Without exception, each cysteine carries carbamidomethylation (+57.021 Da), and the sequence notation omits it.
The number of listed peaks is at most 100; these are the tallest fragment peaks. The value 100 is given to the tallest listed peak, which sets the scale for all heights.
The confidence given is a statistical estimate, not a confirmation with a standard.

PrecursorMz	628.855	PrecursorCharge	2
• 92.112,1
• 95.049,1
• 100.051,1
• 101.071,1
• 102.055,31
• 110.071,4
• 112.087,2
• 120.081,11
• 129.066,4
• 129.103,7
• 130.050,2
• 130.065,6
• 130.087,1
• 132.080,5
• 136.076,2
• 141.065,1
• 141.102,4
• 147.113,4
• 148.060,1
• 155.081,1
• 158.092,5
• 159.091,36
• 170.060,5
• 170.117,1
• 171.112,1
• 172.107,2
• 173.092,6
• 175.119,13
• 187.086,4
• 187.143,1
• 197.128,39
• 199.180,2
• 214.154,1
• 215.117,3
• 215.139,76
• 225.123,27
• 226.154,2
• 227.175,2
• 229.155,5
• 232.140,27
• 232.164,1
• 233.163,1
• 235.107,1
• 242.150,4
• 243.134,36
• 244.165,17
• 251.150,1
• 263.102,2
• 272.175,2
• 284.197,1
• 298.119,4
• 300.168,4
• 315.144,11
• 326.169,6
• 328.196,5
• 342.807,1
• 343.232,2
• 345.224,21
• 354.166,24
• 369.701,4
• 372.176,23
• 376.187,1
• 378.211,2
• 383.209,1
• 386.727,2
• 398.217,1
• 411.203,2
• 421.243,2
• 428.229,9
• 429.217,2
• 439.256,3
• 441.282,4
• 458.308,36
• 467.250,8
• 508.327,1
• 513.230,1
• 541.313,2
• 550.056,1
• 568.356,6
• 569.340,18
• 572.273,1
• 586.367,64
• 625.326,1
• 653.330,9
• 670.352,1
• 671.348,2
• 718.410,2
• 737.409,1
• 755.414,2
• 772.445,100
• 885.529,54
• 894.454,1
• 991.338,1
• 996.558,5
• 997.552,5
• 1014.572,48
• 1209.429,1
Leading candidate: ELELWQLLGR - 99%
Modified residues: none; Elemental formula: C58H93N15O16; Monoisotopic mass: 1255.6925 Da; Backbone bonds with an ion: 8 of 9; Source protein: EPS8 (MEDL_2286, A0A8S3PSI6); Protein positions: 90-99; Taxon: Mytilus edulis; Neutral mass: 1255.695 Da; Residues whose order the peaks leave open: E1-L2
Ion assignments:
Imm-Q	101.071
a1	102.055
Imm-R-NH3	112.087
y1-NH3	158.092
Imm-W	159.091
int LG	171.112
y1	175.119
int LL-CO	199.180
int QL-CO	214.154
a2	215.139
b2-H2O	225.123
int LL	227.175
y2	232.140
int QL	242.150
b2	243.134
int LW-CO	272.175
int LLG	284.197
int LW	300.168
int WQ	315.144
y3-NH3	328.196
y3	345.224
b3-H2O	354.166
b3	372.176
y6-NH3 2+	378.211
y6 2+	386.727
int LWQ	428.229
y4-NH3	441.282
y4	458.308
b4-H2O	467.250
int LWQL	541.313
y5-NH3	569.340
y5	586.367
b5-H2O	653.330
y6-NH3	755.414
y6	772.445
y7	885.529
y8-H2O	996.558
y8-NH3	997.552
y8	1014.572

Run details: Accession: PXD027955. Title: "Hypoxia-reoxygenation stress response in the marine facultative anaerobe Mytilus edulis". The specimen is from Mytilus edulis. Sample details: material: digestive gland mitochondria; extract: phosphoprotein enrichment; treatment: hypoxia-reoxygenation (10 min anoxia, 15 min reoxygenation). Protease used: trypsin. Measured on Q Exactive.